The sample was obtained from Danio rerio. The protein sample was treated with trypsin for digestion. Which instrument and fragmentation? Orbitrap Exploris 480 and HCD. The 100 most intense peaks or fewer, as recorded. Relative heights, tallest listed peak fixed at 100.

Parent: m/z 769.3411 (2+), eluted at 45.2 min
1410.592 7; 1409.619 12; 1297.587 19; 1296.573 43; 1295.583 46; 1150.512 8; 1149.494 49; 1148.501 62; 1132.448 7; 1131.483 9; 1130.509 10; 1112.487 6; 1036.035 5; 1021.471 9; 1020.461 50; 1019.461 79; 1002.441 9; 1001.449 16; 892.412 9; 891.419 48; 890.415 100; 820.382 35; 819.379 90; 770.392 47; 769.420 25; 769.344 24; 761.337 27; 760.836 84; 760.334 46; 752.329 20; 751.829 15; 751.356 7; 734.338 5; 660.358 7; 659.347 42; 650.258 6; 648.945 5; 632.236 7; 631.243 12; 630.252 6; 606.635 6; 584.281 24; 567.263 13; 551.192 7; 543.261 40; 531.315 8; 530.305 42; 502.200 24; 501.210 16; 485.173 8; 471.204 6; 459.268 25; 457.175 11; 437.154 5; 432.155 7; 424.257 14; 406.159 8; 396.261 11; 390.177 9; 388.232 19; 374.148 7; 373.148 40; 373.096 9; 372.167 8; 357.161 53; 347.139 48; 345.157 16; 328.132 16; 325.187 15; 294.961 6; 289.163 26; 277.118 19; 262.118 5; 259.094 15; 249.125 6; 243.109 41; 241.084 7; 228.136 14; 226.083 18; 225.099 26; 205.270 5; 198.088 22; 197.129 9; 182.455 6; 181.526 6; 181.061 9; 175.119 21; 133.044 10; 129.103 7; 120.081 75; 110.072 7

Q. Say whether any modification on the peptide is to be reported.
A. The answer is yes: carbamidomethylation on C7.

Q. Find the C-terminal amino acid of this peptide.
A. Arginine [R].

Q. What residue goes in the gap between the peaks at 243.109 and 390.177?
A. Observed difference: 147.068. Matching residue: phenylalanine (F). Residue mass: 147.068.

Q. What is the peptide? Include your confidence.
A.
  QNFEEAC(+57.02)EAAVNR: almost certain

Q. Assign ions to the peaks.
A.
- 120.081: imm. F
- 133.044: imm. C(cam)
- 175.119: y1
- 225.099: b2-18
- 226.083: b2-17
- 241.084: internal EE-18
- 243.109: b2
- 249.125: internal FE-28
- 259.094: internal EE
- 262.118: internal NF
- 277.118: internal FE
- 289.163: y2
- 372.167: b3-18
- 373.148: b3-17
- 374.148: b3-17+i
- 388.232: y3
- 390.177: b3
- 406.159: internal FEE
- 432.155: internal AC(+57.02)EA
- 459.268: y4
- 501.210: b4-18
- 502.200: b4-17
- 530.305: y5
- 630.252: b5-18
- 631.243: b5-17
- 659.347: y6
- 760.334: precursor-18^2
- 760.836: precursor-18^2+i
- 761.337: precursor-18^2+2i
- 769.344: precursor^2
- 819.379: y7
- 820.382: y7+i
- 890.415: y8
- 891.419: y8+i
- 1001.449: y9-18
- 1019.461: y9
- 1020.461: y9+i
- 1021.471: y9+2i
- 1131.483: y10-17
- 1132.448: b10-18
- 1148.501: y10
- 1295.583: y11
- 1409.619: y12

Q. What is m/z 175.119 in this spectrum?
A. The signal at m/z 175.119 is annotated y1: the last residue (R), charge 1+.

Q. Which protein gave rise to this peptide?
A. Ferritin (fth1a, Q9DDT0), residues 7 to 19.

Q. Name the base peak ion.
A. mz=890.415; ion=y8; description=the last 8 residues (ACEAAVNR), charge 1+